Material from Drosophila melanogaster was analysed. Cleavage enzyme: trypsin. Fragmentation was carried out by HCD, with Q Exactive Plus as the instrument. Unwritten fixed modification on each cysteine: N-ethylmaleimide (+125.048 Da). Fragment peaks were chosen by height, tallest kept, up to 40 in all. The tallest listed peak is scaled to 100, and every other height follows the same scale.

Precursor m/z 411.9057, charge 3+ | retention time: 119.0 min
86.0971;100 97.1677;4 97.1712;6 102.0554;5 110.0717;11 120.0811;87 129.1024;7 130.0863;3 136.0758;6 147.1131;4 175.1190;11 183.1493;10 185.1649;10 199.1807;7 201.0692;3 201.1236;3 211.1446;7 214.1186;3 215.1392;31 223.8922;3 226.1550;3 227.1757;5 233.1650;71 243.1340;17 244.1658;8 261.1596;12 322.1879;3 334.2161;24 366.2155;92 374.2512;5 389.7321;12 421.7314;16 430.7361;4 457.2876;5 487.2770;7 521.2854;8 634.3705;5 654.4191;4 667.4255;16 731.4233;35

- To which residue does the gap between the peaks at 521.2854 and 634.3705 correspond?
  That is a gap of 113.0851, so it matches leucine or isoleucine (L/I) (residue mass 113.0841).

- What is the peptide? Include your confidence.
  FILEPLM[+15.9949]AKR [99%]

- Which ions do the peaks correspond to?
  immonium L/I: 86.0971
immonium E: 102.0554
immonium F: 120.0811
y1: 175.1190
int(PL-CO): 183.1493
int(IL-CO): 199.1807
int(PL): 211.1446
int(LE-CO): 215.1392
int(IL): 227.1757
a2: 233.1650
int(LE): 243.1340
b2: 261.1596
y6-CH4SO 2+: 334.2161
y6 2+: 366.2155
y7-H2O 2+: 421.7314
y7 2+: 430.7361
y4-CH4SO: 457.2876
y8 2+: 487.2770
y4: 521.2854
y5: 634.3705
y6-CH4SO: 667.4255
y6: 731.4233